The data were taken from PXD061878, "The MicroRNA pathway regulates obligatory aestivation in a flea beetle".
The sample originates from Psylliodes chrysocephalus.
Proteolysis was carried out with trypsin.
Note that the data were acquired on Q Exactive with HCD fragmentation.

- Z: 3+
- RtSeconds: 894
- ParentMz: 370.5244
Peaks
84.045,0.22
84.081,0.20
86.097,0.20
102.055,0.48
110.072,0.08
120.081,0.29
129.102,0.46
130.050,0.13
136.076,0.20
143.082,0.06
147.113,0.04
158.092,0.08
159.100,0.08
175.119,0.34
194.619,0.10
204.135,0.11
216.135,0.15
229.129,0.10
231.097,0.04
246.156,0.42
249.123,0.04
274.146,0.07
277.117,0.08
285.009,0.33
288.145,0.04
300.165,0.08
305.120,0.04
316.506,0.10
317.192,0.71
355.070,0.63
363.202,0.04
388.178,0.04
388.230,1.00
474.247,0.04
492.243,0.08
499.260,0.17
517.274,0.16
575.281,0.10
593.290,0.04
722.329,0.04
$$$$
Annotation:
  175.119 y(1) +R
  246.156 y(2) +A
  317.192 y(3) +A
  159.100 y(3)²⁺
  388.230 y(4) +A
  194.619 y(4)²⁺
  517.274 y(5) +E
  216.135 b(2) +SK
  363.202 b(3) +F
  492.243 b(4) +E
  593.290 b(5) +T
  722.329 b(6) +E
  158.092 y(1)-NH3
  229.129 y(2)-NH3
  300.165 y(3)-NH3
  499.260 y(5)-H2O
  575.281 b(5)-H2O
  288.145 b(5)-H2O²⁺
  388.178 b(7)-H2O²⁺
  143.082 internal AA
  231.097 internal ET
  249.123 internal FE-CO
  277.117 internal FE
  84.045 imm E-H2O
  84.081 imm K-NH3
  102.055 imm E
  120.081 imm F
Assignment: SKFETEAAAR, probability 99%
Mods: none | Formula: C47H76N14O17 | Calculated monoisotopic mass: 1108.5513 Da | Mass error: +0.1 ppm | Explained intensity: 68% | Cleavages seen: 8 of 9 | Source protein: Paramyosin (PSYICH_LOCUS13448, A0A9P0GES1) | Residues: 301-310 | Species: Psylliodes chrysocephalus | Measured neutral mass: 1108.551 Da | Stretches of unproven order: S1-K2